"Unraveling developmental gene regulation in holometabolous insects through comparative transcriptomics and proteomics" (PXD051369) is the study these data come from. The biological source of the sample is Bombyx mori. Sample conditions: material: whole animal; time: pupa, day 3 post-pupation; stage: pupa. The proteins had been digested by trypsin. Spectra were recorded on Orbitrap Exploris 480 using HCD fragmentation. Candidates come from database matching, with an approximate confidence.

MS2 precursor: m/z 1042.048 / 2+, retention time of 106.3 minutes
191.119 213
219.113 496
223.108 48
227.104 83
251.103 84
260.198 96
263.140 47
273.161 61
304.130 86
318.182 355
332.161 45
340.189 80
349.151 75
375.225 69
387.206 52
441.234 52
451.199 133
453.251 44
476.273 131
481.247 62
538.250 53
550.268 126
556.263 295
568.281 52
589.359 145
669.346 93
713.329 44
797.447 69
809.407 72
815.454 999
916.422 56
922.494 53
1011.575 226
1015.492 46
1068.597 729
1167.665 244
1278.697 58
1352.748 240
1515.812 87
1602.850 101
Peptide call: AFVYSYGQVGPVPELTDIK (confidence 0.90)
Modified residues: none
Intensity explained: 91%
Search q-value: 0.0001
Source protein: Ommochrome-binding protein-like (A0A8R2QZG2)
Protein's organism: Bombyx mori
Measured neutral mass: 2082.081 Da
Explained peaks:
- y7, 815.454
- y10, 1068.597
- b2, 219.113
- b3, 318.182
- internal PELTD, 556.263
- y11, 1167.665
- y13, 1352.748
- y9, 1011.575
- a2, 191.119
- y5, 589.359
- y4, 476.273
- b5-H2O, 550.268
- y15, 1602.850
- y2, 260.198
- internal PELTDI, 669.346
- y14, 1515.812
- internal YS, 251.103
- internal PE, 227.104
- internal PEL, 340.189
- internal YGQ, 349.151
- y7-H2O, 797.447
- y3, 375.225
- b4, 481.247
- y12-NH3, 1278.697
- b8, 916.422
- b5, 568.281
- internal PELT, 441.234
- internal YS-CO, 223.108
- internal VY, 263.140
- b9, 1015.492
- b6-H2O, 713.329
- a4, 453.251